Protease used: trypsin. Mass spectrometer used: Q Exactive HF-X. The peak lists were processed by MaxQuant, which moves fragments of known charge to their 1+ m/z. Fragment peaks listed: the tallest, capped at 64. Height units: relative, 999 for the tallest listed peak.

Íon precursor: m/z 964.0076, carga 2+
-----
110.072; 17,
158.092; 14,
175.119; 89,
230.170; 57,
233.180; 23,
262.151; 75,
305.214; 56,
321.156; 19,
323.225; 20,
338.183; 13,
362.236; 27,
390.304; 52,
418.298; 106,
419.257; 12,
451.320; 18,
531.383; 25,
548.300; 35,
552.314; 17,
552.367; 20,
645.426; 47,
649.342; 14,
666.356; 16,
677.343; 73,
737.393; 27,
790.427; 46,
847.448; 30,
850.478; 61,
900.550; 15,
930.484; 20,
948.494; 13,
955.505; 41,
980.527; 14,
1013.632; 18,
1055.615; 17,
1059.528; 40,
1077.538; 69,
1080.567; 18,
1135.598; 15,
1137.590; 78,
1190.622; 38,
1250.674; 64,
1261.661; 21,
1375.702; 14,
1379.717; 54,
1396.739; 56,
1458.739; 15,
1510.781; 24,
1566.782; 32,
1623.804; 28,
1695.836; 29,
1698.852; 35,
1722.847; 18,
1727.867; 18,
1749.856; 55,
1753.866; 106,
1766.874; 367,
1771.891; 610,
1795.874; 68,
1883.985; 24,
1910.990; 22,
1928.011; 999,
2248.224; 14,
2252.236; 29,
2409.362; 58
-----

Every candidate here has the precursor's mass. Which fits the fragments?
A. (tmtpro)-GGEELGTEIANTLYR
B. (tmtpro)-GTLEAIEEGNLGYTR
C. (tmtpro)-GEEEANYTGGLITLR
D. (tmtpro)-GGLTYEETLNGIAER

Answer: A
Matched b and y ion counts: 21 for A, 2 for B, 2 for C and 3 for D.

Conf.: 99%
Fragment ions: 175.119 y1, 1137.590 y10, 677.343 b4, 1077.538 b8, 1250.674 y11, 850.478 y7, 305.214 whole tag, 1379.717 y12, 790.427 b5, 1059.528 b8-H2O, 1190.622 b9, 548.300 b3, 847.448 b6, 362.236 b1, 737.393 y6, 1261.661 b10, 930.484 b7-H2O, 321.156 y2-NH3, 1080.567 y9, 552.314 y4, 666.356 y5, 1458.739 b12-H2O, 158.092 y1-NH3, 1375.702 b11, 948.494 b7, 338.183 y2, 419.257 b2